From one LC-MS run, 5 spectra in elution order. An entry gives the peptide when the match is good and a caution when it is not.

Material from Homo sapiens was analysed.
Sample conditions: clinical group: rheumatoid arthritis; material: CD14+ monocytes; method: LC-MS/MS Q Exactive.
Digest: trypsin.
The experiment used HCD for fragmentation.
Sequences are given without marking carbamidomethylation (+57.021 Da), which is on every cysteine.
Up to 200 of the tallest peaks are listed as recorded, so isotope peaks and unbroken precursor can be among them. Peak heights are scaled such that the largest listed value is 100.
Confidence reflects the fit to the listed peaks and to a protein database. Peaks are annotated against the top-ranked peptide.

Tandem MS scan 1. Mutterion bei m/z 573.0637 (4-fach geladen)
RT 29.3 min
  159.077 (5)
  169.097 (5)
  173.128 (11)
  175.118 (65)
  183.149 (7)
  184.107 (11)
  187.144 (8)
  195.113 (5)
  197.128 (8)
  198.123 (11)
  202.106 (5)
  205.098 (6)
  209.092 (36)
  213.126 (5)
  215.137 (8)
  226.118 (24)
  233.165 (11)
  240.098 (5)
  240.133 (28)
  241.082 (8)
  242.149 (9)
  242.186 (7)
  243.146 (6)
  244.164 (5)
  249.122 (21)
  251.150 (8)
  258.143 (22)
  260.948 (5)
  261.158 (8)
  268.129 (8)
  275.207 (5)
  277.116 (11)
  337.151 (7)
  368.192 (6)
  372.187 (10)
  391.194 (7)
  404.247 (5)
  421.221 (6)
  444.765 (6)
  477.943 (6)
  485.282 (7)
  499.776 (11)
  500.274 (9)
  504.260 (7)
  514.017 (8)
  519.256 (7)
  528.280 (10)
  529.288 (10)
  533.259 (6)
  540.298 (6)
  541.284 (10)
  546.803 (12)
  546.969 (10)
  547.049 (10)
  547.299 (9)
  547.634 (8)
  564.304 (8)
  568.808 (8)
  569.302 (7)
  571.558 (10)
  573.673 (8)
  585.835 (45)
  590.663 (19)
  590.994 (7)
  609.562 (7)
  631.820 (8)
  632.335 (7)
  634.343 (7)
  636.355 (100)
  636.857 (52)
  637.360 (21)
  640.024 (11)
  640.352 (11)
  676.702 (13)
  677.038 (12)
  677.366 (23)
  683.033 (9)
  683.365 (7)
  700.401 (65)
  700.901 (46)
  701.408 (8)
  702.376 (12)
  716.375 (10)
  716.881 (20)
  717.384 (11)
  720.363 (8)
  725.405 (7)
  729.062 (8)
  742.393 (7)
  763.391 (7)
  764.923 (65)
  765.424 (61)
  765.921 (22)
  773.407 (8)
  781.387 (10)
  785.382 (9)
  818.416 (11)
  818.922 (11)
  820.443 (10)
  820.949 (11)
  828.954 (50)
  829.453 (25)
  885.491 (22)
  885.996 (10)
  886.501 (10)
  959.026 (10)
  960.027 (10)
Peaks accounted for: 175.118 [y1+ +R], 391.194 [y3+ +SE], 702.376 [y6+ +PTI], 773.407 [y7+ +A], 529.288 [y9++ +QR], 585.835 [y10++ +L], 636.355 [y11++ +T], 700.401 [y12++ +K], 764.923 [y13++ +E], 828.954 [y14++ +Q], 885.491 [y15++ +L], 590.663 [y15+++], 959.026 [y16++ +F], 725.405 [y18+++ +KE], 243.146 [b2+ +NK], 372.187 [b3+ +E], 519.256 [b4+ +F], 632.335 [b5+ +L], 820.443 [y14-NH3++], 226.118 [b2-NH3+], 742.393 [b6-H2O+], 169.097 [int(AP)], 187.144 [int(TL-CO)], 197.128 [int(TL-H2O)], 215.137 [int(TL)], 233.165 [int(FL-CO)], 240.133 [int(KE-H2O)], 242.149 [int(LQ)], 249.122 [int(EF-CO)], 258.143 [int(KE)], 261.158 [int(FL)], 277.116 [int(EF)], 590.994 [y15+++ 13C], 636.857 [y11++ 13C], 637.360 [y11++ 13C2], 700.901 [y12++ 13C], 701.408 [y12++ 13C2], 765.424 [y13++ 13C], 765.921 [y13++ 13C2], 820.949 [y14-NH3++ 13C], 829.453 [y14++ 13C], 885.996 [y15++ 13C], 886.501 [y15++ 13C2]
Likeliest peptide: NKEFLQEKTLQRAPTISER isolated at M+1 [probable]
Precursor neutral mass: 2288.226 Da (M+1 peak)

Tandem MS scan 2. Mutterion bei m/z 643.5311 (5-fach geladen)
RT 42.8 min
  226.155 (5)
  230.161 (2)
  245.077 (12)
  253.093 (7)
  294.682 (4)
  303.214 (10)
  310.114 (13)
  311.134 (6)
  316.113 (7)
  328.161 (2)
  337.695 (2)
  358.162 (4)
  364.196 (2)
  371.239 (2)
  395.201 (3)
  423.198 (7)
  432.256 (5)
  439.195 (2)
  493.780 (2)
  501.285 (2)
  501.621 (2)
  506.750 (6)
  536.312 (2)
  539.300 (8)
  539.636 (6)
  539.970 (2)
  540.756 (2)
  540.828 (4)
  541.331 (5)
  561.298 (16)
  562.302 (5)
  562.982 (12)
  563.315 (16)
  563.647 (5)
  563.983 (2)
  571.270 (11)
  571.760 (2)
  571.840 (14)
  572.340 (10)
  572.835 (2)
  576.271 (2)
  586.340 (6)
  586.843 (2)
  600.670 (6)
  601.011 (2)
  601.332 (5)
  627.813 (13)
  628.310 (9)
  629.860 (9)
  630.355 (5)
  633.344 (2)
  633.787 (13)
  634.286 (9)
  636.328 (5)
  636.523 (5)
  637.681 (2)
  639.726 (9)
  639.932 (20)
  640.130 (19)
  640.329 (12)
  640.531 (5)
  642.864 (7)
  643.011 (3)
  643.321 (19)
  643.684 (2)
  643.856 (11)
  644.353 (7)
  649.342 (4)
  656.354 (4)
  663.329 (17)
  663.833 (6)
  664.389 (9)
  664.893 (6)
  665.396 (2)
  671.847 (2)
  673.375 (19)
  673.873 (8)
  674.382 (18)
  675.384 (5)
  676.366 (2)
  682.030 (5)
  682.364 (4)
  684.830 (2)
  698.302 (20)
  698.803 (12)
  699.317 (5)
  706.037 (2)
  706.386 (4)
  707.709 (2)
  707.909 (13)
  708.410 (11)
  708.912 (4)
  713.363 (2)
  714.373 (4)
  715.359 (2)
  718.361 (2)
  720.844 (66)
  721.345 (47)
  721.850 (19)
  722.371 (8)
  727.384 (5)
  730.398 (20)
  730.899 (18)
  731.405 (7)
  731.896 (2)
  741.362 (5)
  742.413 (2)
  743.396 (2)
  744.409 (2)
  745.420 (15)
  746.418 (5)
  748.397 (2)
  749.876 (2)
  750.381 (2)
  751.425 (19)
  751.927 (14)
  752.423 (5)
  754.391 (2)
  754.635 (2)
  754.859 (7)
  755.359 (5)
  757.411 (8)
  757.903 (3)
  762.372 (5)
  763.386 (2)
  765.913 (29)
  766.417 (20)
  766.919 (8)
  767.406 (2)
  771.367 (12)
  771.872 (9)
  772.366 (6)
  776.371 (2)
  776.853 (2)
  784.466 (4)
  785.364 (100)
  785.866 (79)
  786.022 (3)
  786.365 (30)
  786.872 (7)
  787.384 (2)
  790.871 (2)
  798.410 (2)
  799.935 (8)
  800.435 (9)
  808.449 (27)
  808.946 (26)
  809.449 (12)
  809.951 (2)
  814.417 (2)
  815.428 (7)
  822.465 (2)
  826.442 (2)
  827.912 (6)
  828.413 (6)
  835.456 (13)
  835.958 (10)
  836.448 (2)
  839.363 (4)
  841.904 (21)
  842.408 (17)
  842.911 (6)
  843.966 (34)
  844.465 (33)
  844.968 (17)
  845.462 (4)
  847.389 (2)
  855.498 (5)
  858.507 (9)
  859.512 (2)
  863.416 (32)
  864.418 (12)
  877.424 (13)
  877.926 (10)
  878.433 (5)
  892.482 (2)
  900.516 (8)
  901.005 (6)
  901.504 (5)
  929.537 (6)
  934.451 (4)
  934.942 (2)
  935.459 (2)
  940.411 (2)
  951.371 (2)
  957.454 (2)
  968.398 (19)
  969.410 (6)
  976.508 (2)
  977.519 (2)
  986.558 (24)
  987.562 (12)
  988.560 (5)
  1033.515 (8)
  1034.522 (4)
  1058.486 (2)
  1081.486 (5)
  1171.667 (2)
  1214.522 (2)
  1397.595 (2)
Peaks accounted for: 303.214 [y2+ +KR], 432.256 [y3+ +E], 561.298 [y4+ +E], 337.695 [y5++ +L], 745.420 [y6+ +A], 858.507 [y7+ +L], 929.537 [y8+ +A], 986.558 [y9+ +G], 493.780 [y9++], 1171.667 [y11+ +GK], 586.340 [y11++], 629.860 [y12++ +S], 673.375 [y13++ +S], 730.398 [y14++ +N], 765.913 [y15++ +A], 822.465 [y16++ +I], 741.362 [b6+], 506.750 [b8++ +RD], 571.270 [b9++ +E], 627.813 [b10++ +L], 663.329 [b11++ +A], 720.844 [b12++ +D], 785.364 [b13++ +E], 841.904 [b14++ +I], 877.424 [b15++ +A], 934.451 [b16++ +N], 776.853 [b13-NH3++], 713.363 [a6+], 639.726 [prec-H2O^5], 639.932 [prec-NH3^5], 245.077 [int(DE)], 316.113 [int(ADE)], 328.161 [int(QAQ)], 358.162 [int(DEL)], 562.302 [y4+ 13C], 586.843 [y11++ 13C], 628.310 [b10++ 13C], 640.130 [prec-NH3^5 13C], 640.329 [prec-NH3^5 13C2], 640.531 [prec-NH3^5 13C3], 663.833 [b11++ 13C], 673.873 [y13++ 13C], 721.345 [b12++ 13C], 721.850 [b12++ 13C2], 730.899 [y14++ 13C], 731.405 [y14++ 13C2], 746.418 [y6+ 13C], 766.417 [y15++ 13C], 766.919 [y15++ 13C2], 785.866 [b13++ 13C], 786.365 [b13++ 13C2], 786.872 [b13++ 13C3], 842.408 [b14++ 13C], 842.911 [b14++ 13C2], 859.512 [y7+ 13C], 877.926 [b15++ 13C], 878.433 [b15++ 13C2], 987.562 [y9+ 13C], 988.560 [y9+ 13C2]
Likeliest peptide: RQAQQERDELADEIANSSGKGALALEEKR isolated at M+1 [probable]
Precursor neutral mass: 3212.619 Da (M+1 peak)

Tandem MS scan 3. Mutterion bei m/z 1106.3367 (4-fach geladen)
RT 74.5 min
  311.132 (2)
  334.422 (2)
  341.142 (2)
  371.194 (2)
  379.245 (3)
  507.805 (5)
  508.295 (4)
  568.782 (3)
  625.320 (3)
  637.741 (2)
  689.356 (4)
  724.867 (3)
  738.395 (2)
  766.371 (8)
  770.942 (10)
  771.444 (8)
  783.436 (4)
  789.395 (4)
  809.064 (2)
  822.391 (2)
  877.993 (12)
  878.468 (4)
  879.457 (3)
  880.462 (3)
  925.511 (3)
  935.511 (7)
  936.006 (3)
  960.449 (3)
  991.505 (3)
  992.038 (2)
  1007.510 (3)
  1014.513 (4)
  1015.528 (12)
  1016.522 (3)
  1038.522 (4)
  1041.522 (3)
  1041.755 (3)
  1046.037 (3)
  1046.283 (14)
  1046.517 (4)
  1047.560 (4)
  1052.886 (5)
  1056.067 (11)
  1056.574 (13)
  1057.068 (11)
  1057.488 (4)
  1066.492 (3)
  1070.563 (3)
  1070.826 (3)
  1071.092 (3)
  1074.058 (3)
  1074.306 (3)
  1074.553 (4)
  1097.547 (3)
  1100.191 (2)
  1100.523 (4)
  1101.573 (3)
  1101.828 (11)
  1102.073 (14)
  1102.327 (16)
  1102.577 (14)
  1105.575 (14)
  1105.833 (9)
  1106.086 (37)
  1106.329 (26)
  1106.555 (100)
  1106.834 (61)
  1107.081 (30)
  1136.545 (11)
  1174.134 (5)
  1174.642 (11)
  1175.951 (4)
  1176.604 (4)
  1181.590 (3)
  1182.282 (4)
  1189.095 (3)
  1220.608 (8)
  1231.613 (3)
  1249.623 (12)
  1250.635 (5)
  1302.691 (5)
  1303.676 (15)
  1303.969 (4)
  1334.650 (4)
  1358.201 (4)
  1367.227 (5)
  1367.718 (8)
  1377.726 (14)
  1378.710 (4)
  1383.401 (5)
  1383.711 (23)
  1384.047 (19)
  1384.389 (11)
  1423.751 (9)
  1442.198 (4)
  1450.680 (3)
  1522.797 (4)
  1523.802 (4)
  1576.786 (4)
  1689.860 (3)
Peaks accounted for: 507.805 [y9++], 770.942 [y14++], 877.993 [y16++ +VD], 935.511 [y17++ +D], 992.038 [y18++ +I], 1056.067 [y19++ +Q], 1174.134 [y21++ +HV], 1302.691 [y23++ +EQ], 1522.797 [y27++], 1015.528 [y27+++], 1074.058 [y37++++], 379.245 [b3+ +KLH], 508.295 [b4+ +E], 766.371 [b6+ +EE], 879.457 [b7+ +I], 1007.510 [b8+ +Q], 1136.545 [b9+ +E], 568.782 [b9++], 1249.623 [b10+ +L], 625.320 [b10++], 1377.726 [b11+ +Q], 689.356 [b11++], 724.867 [b12++ +A], 1576.786 [b13+ +Q], 1689.860 [b14+ +I], 1383.711 [b23++], 1231.613 [b32+++], 1383.401 [b36+++], 783.436 [y7-NH3+], 1047.560 [y19-NH3++], 1358.201 [y24-NH3++], 1097.547 [b18-H2O++], 1101.573 [prec-H2O++++], 1101.828 [prec-NH3++++], 1106.086 [prec++++], 371.194 [int(EIQ)], 771.444 [y14++ 13C], 880.462 [b7+ 13C], 936.006 [y17++ 13C], 1056.574 [y19++ 13C], 1057.068 [y19++ 13C2], 1074.306 [y37++++ 13C], 1074.553 [y37++++ 13C2], 1102.073 [prec-NH3++++ 13C], 1102.327 [prec-NH3++++ 13C2], 1102.577 [prec-NH3++++ 13C3], 1106.329 [prec++++ 13C], 1174.642 [y21++ 13C], 1250.635 [b10+ 13C]
Likeliest peptide: KLHEEEIQELQAQIQEQHVQIDVDVSKPDLTAALRDVR isolated at M+1 [likely]; alternatively KLHEEEIQELQAQIQ(+0.98)EQHVQIDVDVSKPDLTAALRDVR [unlikely]
The extra dalton could be deamidation or an isotope peak.
Precursor neutral mass: 4421.318 Da (M+1 peak)

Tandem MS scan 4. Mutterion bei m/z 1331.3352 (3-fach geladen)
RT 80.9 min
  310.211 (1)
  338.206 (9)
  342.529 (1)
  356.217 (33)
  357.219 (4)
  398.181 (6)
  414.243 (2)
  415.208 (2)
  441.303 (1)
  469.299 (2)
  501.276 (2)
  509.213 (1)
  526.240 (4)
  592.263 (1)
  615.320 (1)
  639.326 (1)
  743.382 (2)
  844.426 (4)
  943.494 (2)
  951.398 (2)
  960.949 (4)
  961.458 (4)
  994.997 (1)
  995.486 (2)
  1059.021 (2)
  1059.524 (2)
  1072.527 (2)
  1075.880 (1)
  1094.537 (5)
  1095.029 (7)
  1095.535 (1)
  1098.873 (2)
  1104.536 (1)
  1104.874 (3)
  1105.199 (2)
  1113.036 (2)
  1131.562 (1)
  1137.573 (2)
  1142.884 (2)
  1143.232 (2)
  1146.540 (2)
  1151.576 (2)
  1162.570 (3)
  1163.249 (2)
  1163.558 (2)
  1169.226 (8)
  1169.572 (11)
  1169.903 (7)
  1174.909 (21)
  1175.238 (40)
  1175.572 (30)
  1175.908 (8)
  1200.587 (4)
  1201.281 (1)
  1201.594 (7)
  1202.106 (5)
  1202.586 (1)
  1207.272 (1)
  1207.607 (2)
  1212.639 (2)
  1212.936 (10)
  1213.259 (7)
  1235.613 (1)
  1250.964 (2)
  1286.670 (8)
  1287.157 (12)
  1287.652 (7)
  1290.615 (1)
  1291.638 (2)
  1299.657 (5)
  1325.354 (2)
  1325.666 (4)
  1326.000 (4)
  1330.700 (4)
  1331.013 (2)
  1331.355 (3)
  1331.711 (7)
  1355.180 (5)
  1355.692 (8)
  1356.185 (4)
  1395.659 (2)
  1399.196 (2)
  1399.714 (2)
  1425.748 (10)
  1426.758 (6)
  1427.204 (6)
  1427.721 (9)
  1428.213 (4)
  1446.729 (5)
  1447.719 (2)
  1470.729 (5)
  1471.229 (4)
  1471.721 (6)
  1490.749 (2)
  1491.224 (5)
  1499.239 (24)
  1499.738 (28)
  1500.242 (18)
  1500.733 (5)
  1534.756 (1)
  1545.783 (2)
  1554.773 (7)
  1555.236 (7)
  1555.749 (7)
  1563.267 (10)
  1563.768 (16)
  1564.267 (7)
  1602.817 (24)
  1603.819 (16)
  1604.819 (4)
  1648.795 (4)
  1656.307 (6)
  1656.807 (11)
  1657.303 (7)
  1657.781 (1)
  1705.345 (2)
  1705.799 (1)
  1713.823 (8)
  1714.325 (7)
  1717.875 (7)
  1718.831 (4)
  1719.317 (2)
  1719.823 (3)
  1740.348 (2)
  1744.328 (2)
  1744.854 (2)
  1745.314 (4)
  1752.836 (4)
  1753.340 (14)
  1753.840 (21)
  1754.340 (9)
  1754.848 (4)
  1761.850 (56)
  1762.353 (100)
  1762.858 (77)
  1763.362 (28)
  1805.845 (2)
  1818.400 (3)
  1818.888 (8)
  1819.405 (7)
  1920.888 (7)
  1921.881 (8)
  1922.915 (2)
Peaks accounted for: 414.243 [y4+], 501.276 [y5+ +S], 615.320 [y6+ +N], 743.382 [y7+ +Q], 844.426 [y8+ +T], 943.494 [y9+ +V], 1072.527 [y10+ +E], 1200.587 [y11+ +Q], 1299.657 [y12+ +V], 1446.729 [y13+ +F], 1545.783 [y14+ +V], 1602.817 [y15+ +G], 994.997 [y18++ +RDD], 1059.021 [y19++ +Q], 1094.537 [y20++ +A], 1201.594 [y22++ +TI], 1286.670 [y24++ +GL], 1355.180 [y25++ +H], 1427.204 [y27++ +GS], 1470.729 [y28++ +S], 1499.239 [y29++ +G], 1563.267 [y30++ +Q], 1656.307 [y31++ +W], 1761.850 [y33++ +PN], 1818.400 [y34++ +L], 356.217 [b3+ +ELL], 469.299 [b4+ +L], 1137.573 [b21++], 1554.773 [y30-NH3++], 1752.836 [y33-H2O++], 1753.340 [y33-NH3++], 338.206 [b3-H2O+], 441.303 [a4+], 398.181 [int(PNW)], 526.240 [int(PNWQ)], 357.219 [b3+ 13C], 1059.524 [y19++ 13C], 1202.106 [y22++ 13C], 1355.692 [y25++ 13C], 1356.185 [y25++ 13C2], 1471.229 [y28++ 13C], 1471.721 [y28++ 13C2], 1499.738 [y29++ 13C], 1500.242 [y29++ 13C2], 1500.733 [y29++ 13C3], 1563.768 [y30++ 13C], 1564.267 [y30++ 13C2], 1603.819 [y15+ 13C], 1604.819 [y15+ 13C2], 1656.807 [y31++ 13C], 1657.303 [y31++ 13C2], 1753.840 [y33-NH3++ 13C], 1754.340 [y33-NH3++ 13C2], 1754.848 [y33-NH3++ 13C3], 1762.353 [y33++ 13C], 1762.858 [y33++ 13C2], 1763.362 [y33++ 13C3], 1818.888 [y34++ 13C], 1819.405 [y34++ 13C2]
Likeliest peptide: ELLLPNWQGSGSHGLTIAQRDDGVFVQEVTQNSPAAR isolated at M+1 [likely]; alternatively ELLLPN(+0.98)WQGSGSHGLTIAQRDDGVFVQEVTQNSPAAR [unlikely]
The extra dalton could be deamidation or an isotope peak.
Precursor neutral mass: 3990.984 Da (M+1 peak)

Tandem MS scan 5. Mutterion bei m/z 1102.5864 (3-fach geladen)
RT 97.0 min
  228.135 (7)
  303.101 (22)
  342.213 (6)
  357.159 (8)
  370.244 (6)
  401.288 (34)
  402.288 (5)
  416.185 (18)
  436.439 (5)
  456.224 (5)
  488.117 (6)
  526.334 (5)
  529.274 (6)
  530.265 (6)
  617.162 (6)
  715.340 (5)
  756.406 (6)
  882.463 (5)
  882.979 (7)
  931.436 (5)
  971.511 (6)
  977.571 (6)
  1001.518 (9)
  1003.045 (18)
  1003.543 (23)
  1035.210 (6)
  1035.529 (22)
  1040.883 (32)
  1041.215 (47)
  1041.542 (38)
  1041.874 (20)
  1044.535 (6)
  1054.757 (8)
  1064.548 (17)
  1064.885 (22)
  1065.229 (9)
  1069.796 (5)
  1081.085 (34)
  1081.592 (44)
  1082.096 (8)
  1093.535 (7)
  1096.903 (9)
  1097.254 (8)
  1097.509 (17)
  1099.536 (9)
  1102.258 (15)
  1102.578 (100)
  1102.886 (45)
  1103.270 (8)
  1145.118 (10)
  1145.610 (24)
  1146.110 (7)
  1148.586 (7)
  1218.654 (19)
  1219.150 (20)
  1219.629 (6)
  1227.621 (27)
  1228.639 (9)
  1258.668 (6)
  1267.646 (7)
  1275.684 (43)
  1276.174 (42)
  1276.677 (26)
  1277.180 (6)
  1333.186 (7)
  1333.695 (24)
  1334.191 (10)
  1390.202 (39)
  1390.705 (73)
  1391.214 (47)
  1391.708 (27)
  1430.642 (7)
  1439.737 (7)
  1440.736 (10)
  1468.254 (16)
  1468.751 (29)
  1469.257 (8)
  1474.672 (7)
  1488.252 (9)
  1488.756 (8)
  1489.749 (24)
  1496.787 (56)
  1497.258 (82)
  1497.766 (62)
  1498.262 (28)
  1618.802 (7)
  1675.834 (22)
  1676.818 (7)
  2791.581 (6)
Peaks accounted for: 401.288 [y3+ +ILR], 1001.518 [y9+], 1148.586 [y10+ +F], 882.463 [y15++], 1003.045 [y17++ +LQ], 1081.085 [y19++ +GV], 1145.118 [y20++ +Q], 1218.654 [y21++ +F], 1275.684 [y22++ +N], 1333.186 [y23++ +D], 1390.202 [y24++ +N], 1439.737 [y25++ +V], 1468.254 [y26++ +G], 1496.787 [y27++ +G], 1040.883 [y28+++ +K], 370.244 [b4+], 526.334 [b6+ +GV], 1488.252 [y27-NH3++], 342.213 [int(KGGV)], 402.288 [y3+ 13C], 1003.543 [y17++ 13C], 1041.215 [y28+++ 13C], 1041.542 [y28+++ 13C2], 1041.874 [y28+++ 13C3], 1081.592 [y19++ 13C], 1082.096 [y19++ 13C2], 1145.610 [y20++ 13C], 1146.110 [y20++ 13C2], 1219.150 [y21++ 13C], 1333.695 [y23++ 13C], 1334.191 [y23++ 13C2], 1390.705 [y24++ 13C], 1391.214 [y24++ 13C2], 1391.708 [y24++ 13C3], 1468.751 [y26++ 13C], 1469.257 [y26++ 13C2], 1488.756 [y27-NH3++ 13C]
Likeliest peptide: IAKGGVNDNFQGVLQNVRFVFGTTPEDILR isolated at M+1 [probable]
Precursor neutral mass: 3304.737 Da (M+1 peak)